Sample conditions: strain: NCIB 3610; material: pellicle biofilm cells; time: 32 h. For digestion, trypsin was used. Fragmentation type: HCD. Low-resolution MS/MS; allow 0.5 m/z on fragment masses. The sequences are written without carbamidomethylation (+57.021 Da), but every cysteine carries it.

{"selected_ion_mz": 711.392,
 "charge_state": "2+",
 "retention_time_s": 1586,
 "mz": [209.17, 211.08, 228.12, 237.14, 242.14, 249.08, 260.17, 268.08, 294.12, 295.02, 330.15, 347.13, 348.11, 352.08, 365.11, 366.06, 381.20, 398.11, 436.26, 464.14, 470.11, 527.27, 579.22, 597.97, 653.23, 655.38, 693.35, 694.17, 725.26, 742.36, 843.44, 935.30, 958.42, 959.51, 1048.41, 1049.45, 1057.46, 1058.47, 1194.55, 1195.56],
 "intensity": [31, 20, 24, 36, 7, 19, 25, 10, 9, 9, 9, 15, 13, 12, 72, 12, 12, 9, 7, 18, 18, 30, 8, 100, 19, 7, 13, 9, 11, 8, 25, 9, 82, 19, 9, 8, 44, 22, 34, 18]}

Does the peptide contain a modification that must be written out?
No, there is none to report.

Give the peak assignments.
211.08 (b2-NH3+); 228.12 (b2+); 242.14 (y2-H2O+); 260.17 (y2+); 347.13 (b3-H2O+); 365.11 (b3+); 366.06 (b3+ M+1); 436.26 (a4+); 464.14 (b4+); 470.11 (y4+); 527.27 (y5+); 579.22 (b5+); 597.97 (y11++); 655.38 (y6+); 725.26 (y7-NH3+); 742.36 (y7+); 843.44 (y8+); 935.30 (b9-NH3+); 958.42 (y9+); 959.51 (y9+ M+1); 1049.45 (b10+); 1057.46 (y10+); 1058.47 (y10+ M+1); 1194.55 (y11+); 1195.56 (y11+ M+1)

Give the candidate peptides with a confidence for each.
VQHVDTSQGPLLK (99%)

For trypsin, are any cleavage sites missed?
Zero missed sites.

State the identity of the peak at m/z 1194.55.
The annotation at m/z 1194.55 is y11+, which stands for the last 11 residues (HVDTSQGPLLK), charge 1+.

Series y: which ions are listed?
y2, y4, y5, y6, y7, y8, y9, y10 and y11.